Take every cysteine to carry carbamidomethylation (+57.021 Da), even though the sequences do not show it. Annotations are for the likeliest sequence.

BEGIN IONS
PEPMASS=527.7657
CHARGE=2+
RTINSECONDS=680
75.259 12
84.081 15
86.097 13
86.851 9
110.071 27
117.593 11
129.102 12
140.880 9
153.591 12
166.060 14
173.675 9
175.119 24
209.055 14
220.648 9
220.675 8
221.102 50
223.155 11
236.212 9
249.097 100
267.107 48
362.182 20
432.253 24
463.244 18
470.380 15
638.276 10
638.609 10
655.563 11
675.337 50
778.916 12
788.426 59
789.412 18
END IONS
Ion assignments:
- immonium L/I, 86.097
- immonium H, 110.071
- y1, 175.119
- b2-H2O, 249.097
- b2, 267.107
- b3-H2O, 362.182
- y4, 432.253
- y8²⁺, 463.244
- y6, 675.337
- y7, 788.426
First choice: EHINEGSIR
Chance of being right: 99%
Other possibilities: none found
PTMs: none | Molecular formula: C43H71N15O16 | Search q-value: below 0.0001 | Organism: Nitrospira moscoviensis | Precursor neutral mass: 1053.517 Da

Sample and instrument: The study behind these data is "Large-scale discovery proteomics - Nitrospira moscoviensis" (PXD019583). Organism of origin: Nitrospira moscoviensis. Conditions of this sample: run type: fraction series; strain: M-1; genome: NZ_CP011801.1; material: cells; medium: NOB mineral salts medium with nitrite; setting: membrane bioreactor, steady state; extract: soluble protein fraction, high pH reversed-phase fractionated; fraction: high pH fraction 8. The digesting enzyme was trypsin. Spectrometer: Q Exactive.